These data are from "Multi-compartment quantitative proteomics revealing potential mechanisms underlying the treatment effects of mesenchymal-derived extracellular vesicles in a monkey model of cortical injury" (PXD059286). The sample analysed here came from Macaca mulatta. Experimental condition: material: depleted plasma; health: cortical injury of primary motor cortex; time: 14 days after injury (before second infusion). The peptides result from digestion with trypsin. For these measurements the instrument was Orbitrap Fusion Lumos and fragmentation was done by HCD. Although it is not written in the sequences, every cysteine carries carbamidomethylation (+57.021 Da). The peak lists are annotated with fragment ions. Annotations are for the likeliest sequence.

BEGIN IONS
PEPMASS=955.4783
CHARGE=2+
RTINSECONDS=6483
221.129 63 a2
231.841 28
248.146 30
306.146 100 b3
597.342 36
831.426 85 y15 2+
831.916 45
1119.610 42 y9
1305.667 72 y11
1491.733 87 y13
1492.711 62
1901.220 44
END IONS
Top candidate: TFGLGEADCGLRPLFEK
How sure: 0.90
Mods: only the fixed ones | Chemical formula: C85H132N22O26S | Precursor error: +0.9 ppm | Share of listed intensity explained: 65% | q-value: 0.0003 | Measured neutral mass: 1908.942 Da